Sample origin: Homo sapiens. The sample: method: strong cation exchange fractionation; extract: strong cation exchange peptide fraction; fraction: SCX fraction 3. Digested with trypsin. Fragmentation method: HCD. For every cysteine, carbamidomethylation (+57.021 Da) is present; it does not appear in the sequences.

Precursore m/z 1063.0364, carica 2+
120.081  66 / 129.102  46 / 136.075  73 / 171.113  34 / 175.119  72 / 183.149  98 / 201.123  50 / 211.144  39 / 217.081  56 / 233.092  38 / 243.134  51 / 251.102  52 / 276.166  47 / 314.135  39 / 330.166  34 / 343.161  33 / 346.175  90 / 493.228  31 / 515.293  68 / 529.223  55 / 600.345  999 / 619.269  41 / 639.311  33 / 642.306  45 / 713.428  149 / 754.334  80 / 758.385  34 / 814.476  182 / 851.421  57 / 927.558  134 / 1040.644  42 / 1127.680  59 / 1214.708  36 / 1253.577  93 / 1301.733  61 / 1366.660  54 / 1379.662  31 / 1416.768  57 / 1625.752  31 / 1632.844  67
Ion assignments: 175.119 [y1] | 276.166 [y2] | 600.345 [y5] | 713.428 [y6] | 814.476 [y7] | 927.558 [y8] | 1040.644 [y9] | 1127.680 [y10] | 1214.708 [y11] | 1301.733 [y12] | 1416.768 [y13] | 1632.844 [y15] | 251.102 [b2] | 493.228 [b4] | 233.092 [b2-H2O] | 346.175 [b3-H2O] | 183.149 [IP-CO internal] | 201.123 [SI internal] | 211.144 [IP internal] | 217.081 [N[Deamidated]T internal] | 243.134 [IE internal] | 330.166 [SIE internal] | 136.075 [imm(Y)]
Candidates: {"YSIEN[Deamidated]TDSSSLLTIPQVTR": "99%"}
Modifications: deamidation on N5; Formula: C91H149N23O35; Error: -0.2 ppm; Cleavages seen: 13 of 18; Protein match: Titin (TTN, Q8WZ42); Residues: 28245-28263; Precursor neutral mass: 2124.058 Da; Residues whose order the peaks leave open: Y1-S2, I3-E4, N5-T6, P15-V17